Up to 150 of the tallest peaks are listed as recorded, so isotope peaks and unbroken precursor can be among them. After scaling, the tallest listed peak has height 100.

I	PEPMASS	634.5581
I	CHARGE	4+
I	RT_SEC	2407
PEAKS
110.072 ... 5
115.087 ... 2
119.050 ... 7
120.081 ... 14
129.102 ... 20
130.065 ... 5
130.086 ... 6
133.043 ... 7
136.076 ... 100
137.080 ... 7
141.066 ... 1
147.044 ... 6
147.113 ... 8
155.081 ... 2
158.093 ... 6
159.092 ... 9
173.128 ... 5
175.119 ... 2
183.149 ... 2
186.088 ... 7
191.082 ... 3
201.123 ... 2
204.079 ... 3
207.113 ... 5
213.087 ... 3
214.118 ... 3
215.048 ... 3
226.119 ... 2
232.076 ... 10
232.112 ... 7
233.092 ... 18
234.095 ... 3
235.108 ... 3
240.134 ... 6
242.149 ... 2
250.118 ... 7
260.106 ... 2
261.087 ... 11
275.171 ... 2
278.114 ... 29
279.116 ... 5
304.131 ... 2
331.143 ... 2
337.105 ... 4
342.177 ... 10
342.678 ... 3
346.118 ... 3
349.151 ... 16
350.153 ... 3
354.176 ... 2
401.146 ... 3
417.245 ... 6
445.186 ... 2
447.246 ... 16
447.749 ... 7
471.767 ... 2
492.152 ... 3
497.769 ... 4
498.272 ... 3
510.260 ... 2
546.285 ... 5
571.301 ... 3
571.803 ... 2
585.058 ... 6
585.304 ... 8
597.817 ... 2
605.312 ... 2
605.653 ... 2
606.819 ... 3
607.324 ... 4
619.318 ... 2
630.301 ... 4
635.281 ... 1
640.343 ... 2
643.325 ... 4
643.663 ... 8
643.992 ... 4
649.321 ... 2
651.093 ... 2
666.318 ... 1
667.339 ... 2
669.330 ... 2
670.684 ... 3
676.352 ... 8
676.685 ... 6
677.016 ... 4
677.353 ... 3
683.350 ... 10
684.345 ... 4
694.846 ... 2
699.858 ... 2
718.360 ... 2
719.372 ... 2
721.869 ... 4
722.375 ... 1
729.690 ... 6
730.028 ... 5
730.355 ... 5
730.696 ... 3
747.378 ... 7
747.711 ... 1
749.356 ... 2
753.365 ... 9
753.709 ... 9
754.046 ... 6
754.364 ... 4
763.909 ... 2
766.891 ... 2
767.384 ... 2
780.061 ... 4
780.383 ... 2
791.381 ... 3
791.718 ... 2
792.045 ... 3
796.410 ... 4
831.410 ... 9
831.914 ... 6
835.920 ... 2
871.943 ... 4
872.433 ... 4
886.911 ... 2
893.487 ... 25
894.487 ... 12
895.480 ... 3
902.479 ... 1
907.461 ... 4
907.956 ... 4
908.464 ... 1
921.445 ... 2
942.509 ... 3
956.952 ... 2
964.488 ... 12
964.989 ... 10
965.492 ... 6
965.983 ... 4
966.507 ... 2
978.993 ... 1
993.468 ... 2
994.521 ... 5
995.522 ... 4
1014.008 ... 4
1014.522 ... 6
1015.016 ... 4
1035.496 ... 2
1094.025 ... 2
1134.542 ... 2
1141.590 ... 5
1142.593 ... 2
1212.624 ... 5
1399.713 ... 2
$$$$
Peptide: YNAC(cam)VNATDKWAFTPLHEAAQK
Confidence: 99%
Close rivals: none in contention
Molecular formula: C113H167N31O34S | Calculated mass: 2534.2012 Da | Protein match: Poly [ADP-ribose] polymerase tankyrase-2 (TNKS2, Q9H2K2) | Location: 734-755 | Protein's organism: Homo sapiens
Fragment annotation:
mz,ion
147.113,y1
275.171,y2
417.245,y4
546.285,y5
683.350,y6
342.177,y6^2+
893.487,y8
447.246,y8^2+
994.521,y9
497.769,y9^2+
1141.590,y10
571.301,y10^2+
1212.624,y11
606.819,y11^2+
699.858,y12^2+
763.909,y13^2+
871.943,y15^2+
907.461,y16^2+
605.312,y16^3+
964.488,y17^2+
643.325,y17^3+
1014.008,y18^2+
676.352,y18^3+
1094.025,y19^2+
729.690,y19^3+
753.365,y20^3+
791.381,y21^3+
278.114,b2
349.151,b3
129.102,y1-H2O
130.086,y1-NH3
666.318,y6-NH3
597.817,y11-H2O^2+
260.106,b2-H2O
261.087,b2-NH3
331.143,b3-H2O
492.152,b4-NH3
250.118,a2
630.301,precursor-NH3^4+
158.093,internal-NA-CO
186.088,internal-NA
204.079,internal-AC(cam)-CO
214.118,internal-VN
232.076,internal-AC(cam)
346.118,internal-NAC(cam)
445.186,internal-NAC(cam)V
619.318,internal-PLHEAA
110.072,imm H
120.081,imm F
133.043,imm C(cam)
136.076,imm Y
159.092,imm W
137.080,imm Y isotope
279.116,b2 isotope
342.678,y6^2+ isotope
350.153,b3 isotope
447.749,y8^2+ isotope
498.272,y9^2+ isotope
571.803,y10^2+ isotope
607.324,y11^2+ isotope
643.663,y17^3+ isotope
643.992,y17^3+ 2nd isotope
676.685,y18^3+ isotope
677.016,y18^3+ 2nd isotope
677.353,y18^3+ 3rd isotope
730.028,y19^3+ isotope
791.718,y21^3+ isotope
894.487,y8 isotope
907.956,y16^2+ isotope
908.464,y16^2+ 2nd isotope
964.989,y17^2+ isotope
965.492,y17^2+ 2nd isotope
995.522,y9 isotope
1142.593,y10 isotope

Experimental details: Sample source (organism): Homo sapiens. Experimental condition: strain: HEK293T; medium: DMEM with 10% fetal calf serum and 2 mM glutamine; method: Q Exactive, HCD, label-free. The proteins underwent trypsin digestion. Which fragmentation method? HCD.